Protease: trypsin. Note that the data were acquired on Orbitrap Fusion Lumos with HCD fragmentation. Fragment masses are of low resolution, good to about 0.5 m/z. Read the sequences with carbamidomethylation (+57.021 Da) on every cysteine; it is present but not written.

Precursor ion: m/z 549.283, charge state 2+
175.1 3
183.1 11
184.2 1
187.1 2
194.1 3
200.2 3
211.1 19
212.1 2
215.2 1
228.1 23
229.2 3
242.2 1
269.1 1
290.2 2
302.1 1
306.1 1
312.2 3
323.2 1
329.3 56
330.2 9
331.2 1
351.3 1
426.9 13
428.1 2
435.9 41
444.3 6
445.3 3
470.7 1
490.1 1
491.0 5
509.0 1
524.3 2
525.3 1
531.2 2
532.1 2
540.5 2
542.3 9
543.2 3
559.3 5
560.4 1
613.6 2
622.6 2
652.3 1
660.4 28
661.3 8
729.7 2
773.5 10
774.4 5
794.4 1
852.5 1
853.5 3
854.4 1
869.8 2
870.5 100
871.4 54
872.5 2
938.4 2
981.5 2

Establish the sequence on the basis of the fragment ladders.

Precursor neutral mass is 1096.551 Da (m/z 549.283, charge state 2+).

Stepping through the y ions from the C-terminus, beginning from water plus a proton (19.018):
y1 175.1: +156.1 = R
y3 329.3: +154.2 = a gap, perhaps G + P
y4 444.3: +115.0 = D
y5 559.3: +115.0 = D
y6 660.4: +101.1 = T
y7 773.5: +113.1 = L/I
y8 870.5: +97.0 = P
Last y -> MH+ (whole peptide): 227.1 = a gap, perhaps A + R, or K/Q + V, or L/I + N

Sequence with mass gaps: [gap 227.1]PLTDD[gap 154.2]R. Leu and Ile weigh the same, so both are written L.

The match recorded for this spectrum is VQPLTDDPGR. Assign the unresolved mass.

227.1 Da is VQ, whose residues add up to 227.127.
154.2 Da is PG, whose residues add up to 154.074.
The whole peptide comes to 1096.551 Da, against 1096.551 measured.

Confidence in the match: firm, 99%
Fragment matches: 175.1 y1; 200.2 a2; 211.1 b2-17; 228.1 b2; 312.2 y3-17; 329.3 y3; 426.9 y8-18^2; 435.9 y8^2; 444.3 y4; 491.0 y9-18^2; 542.3 y5-17; 543.2 y5-17 M+1; 559.3 y5; 560.4 y5 M+1; 660.4 y6; 661.3 y6 M+1; 773.5 y7; 774.4 y7 M+1; 853.5 y8-17; 854.4 y8-17 M+1; 870.5 y8; 871.4 y8 M+1